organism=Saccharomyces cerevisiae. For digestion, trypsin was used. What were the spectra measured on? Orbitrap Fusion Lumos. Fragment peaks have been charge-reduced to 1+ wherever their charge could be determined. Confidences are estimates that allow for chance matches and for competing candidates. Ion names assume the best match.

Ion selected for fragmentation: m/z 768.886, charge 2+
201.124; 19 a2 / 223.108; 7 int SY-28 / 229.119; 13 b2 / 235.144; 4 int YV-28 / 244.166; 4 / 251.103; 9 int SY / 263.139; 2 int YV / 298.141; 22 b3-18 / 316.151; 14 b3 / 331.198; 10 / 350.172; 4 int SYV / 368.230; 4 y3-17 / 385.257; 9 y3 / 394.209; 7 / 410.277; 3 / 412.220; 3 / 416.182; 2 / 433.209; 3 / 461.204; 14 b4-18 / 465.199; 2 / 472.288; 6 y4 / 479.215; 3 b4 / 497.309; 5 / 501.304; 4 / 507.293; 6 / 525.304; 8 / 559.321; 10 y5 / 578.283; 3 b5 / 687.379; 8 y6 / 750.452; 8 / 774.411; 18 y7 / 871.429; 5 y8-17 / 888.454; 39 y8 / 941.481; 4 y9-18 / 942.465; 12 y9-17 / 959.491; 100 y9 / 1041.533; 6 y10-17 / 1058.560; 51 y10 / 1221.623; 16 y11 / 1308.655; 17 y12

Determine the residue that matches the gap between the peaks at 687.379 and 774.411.
Measured gap 87.032 versus residue mass 87.032: a match to serine (S).

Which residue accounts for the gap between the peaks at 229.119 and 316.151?
The peaks are 87.032 apart, matching serine (S) with residue mass 87.032.

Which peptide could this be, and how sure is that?
1) DLSYVANSQSSPLR [confident, 99%]